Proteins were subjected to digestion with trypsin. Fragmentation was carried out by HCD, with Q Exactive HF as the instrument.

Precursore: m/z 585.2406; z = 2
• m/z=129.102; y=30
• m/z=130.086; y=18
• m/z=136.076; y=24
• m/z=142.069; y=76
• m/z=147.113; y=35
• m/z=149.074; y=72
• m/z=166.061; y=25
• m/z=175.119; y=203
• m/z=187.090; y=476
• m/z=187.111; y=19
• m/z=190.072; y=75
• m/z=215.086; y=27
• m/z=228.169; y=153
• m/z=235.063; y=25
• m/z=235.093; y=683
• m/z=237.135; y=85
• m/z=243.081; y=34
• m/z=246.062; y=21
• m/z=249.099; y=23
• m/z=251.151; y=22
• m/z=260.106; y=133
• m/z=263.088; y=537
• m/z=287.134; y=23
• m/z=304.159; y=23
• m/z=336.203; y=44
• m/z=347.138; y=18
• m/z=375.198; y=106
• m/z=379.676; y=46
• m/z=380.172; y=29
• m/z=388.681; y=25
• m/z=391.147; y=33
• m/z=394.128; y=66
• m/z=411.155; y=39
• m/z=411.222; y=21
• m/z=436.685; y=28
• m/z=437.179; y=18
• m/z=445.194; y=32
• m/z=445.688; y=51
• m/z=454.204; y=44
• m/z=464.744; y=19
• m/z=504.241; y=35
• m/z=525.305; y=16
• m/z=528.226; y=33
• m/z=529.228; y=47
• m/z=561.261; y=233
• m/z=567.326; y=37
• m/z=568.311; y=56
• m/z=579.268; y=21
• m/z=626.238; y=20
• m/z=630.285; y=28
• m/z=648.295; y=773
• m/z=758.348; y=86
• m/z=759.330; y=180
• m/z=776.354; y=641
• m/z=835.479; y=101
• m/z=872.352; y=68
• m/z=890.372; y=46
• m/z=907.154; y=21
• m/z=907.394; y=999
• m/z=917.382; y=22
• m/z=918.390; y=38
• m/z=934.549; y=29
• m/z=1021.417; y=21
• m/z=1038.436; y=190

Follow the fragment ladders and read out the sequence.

At charge 2+, a precursor m/z of 585.2406 gives a neutral mass of 1168.467 Da.

The y ladder begins at 19.018 (water plus a proton) and is read from the C-terminus:
y1 175.119: +156.101 = R
y2 304.159: +129.040 = E
y3 375.198: +71.039 = A
y4 504.241: +129.043 = E
y5 561.261: +57.020 = G
y6 648.295: +87.034 = S
y7 776.354: +128.059 = Q
y8 907.394: +131.040 = M
y9 1038.436: +131.042 = M
Remainder from the last y ion to MH+: 131.04 = M

b ladder (N-terminus first), start = proton (1.007):
b2 263.088: +262.081 = a gap that could be D + F, or D + M(+15.99), or M + M
b3 394.128: +131.040 = M

The matching sequence is MMMQSGEAER, which has a calculated mass of 1168.468 Da.

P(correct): 0.99
Peak annotations: 175.119 [y1] | 235.093 [a2] | 260.106 [MQ internal] | 263.088 [b2] | 287.134 [y2-NH3] | 304.159 [y2] | 347.138 [MQS internal] | 375.198 [y3] | 379.676 [y7-H2O 2+] | 380.172 [y7-NH3 2+] | 388.681 [y7 2+] | 391.147 [MMQ internal] | 394.128 [b3] | 445.194 [y8-H2O 2+] | 445.688 [y8-NH3 2+] | 454.204 [y8 2+] | 504.241 [y4] | 561.261 [y5] | 630.285 [y6-H2O] | 648.295 [y6] | 758.348 [y7-H2O] | 759.330 [y7-NH3] | 776.354 [y7] | 890.372 [y8-NH3] | 907.394 [y8] | 1021.417 [y9-NH3] | 1038.436 [y9]